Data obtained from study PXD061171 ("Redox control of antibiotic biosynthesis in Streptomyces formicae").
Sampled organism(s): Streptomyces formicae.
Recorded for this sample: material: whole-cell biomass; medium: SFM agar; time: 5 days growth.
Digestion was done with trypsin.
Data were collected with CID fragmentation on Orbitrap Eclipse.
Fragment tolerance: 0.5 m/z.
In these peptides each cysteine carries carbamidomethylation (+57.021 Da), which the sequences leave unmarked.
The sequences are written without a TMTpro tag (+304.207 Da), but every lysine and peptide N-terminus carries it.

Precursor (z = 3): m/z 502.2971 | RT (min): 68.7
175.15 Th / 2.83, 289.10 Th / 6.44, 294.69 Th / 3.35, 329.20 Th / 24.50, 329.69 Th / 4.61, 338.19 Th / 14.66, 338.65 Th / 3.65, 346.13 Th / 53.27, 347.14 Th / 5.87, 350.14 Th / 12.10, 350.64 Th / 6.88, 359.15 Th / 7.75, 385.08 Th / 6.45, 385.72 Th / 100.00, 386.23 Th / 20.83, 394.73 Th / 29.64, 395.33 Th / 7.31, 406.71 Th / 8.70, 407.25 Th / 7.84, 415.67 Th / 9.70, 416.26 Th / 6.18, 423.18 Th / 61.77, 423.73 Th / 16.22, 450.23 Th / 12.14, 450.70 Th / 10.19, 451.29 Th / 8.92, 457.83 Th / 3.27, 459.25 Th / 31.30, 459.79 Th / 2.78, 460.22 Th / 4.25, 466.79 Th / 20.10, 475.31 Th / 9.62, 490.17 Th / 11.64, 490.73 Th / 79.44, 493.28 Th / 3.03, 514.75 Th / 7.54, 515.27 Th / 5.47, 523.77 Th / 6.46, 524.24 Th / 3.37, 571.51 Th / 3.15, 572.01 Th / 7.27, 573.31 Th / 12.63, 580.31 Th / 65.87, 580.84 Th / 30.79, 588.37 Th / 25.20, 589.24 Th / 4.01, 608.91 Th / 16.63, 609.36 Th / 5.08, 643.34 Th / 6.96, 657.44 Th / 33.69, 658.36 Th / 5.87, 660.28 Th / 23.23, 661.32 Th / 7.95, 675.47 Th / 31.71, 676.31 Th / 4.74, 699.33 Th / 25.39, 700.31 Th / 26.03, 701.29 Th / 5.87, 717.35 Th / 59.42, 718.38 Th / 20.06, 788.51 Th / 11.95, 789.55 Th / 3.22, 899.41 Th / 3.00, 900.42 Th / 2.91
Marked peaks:
  175.15 y1
  289.10 y2
  346.13 y3
  459.25 y4
  573.31 y5
  660.28 y6
  717.35 y7
  359.15 y7^2
  415.67 y8^2
  475.31 b2
  588.37 b3
  675.47 b4
  338.19 b4^2
  788.51 b5
  394.73 b5^2
  423.18 b6^2
  466.79 b7^2
  523.77 b8^2
  580.31 b9^2
  608.91 b10^2
  643.34 y6-17
  699.33 y7-18
  700.31 y7-17
  350.14 y7-18^2
  406.71 y8-18^2
  450.23 y9-18^2
  514.75 b8-18^2
  589.24 b3 13C
  661.32 y6 13C
  676.31 b4 13C
  701.29 y7-17 13C
  718.38 y7 13C
  789.55 b5 13C
Sequence: AVISLGSNLGNR
P(correct): 0.99
Could also be: none
Precursor mass error: +0.1 ppm
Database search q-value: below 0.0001
Protein's organism: Streptomyces formicae
Stretches of unproven order: A1-V2